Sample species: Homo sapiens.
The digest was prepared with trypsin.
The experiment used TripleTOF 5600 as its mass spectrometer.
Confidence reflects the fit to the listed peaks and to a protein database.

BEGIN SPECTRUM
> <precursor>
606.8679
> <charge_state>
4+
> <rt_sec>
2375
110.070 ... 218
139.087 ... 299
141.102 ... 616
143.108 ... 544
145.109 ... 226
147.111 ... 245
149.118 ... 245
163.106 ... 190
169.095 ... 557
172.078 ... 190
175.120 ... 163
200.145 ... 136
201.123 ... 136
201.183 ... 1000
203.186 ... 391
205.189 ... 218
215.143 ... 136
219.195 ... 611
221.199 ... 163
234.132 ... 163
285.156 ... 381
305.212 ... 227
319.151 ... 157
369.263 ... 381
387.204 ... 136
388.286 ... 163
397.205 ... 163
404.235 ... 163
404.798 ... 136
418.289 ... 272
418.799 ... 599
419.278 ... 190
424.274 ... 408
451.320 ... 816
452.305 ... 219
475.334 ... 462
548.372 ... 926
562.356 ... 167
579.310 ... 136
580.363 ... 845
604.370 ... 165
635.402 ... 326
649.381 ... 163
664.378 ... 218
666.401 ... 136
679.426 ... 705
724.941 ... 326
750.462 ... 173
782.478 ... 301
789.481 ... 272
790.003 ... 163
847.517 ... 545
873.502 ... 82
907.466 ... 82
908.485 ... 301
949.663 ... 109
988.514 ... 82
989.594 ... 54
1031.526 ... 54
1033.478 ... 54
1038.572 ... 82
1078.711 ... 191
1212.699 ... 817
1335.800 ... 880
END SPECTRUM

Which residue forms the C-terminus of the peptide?
The residue is lysine (K).

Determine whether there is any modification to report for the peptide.
Yes. Modification entry: an iTRAQ 8-plex tag on the N-terminus, an iTRAQ 8-plex tag on K1 and an iTRAQ 8-plex tag on K13.

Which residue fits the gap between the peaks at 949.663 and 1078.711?
Subtraction gives 129.048, which matches the residue mass of glutamate (E) (129.043).

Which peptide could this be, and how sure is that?
1. (itraq8)-K(itraq8)VIEEQLEPAVEK(itraq8) (prob. 0.99)

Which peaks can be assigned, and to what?
y(1) at 451.320; y(2) at 580.363; y(3) at 679.426; y(4) at 750.462; y(5) at 847.517; b(1)++ at 369.263; b(2)++ at 418.799; b(3) at 949.663; b(3)++ at 475.334; b(4) at 1078.711; b(5)++ at 604.370; b(6) at 1335.800; b(7)++ at 724.941; b(8)++ at 789.481; b(10)++ at 873.502; y(2)-H2O at 562.356; internal EPAV at 397.205; whole tag at 305.212

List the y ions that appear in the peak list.
y1, y2, y3, y4 and y5.

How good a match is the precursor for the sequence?
Calculated m/z: 606.8674; error: +0.9 ppm.

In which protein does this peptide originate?
Leucine-rich PPR motif-containing protein, mitochondrial (LRPPRC, P42704), residues 1224 to 1236.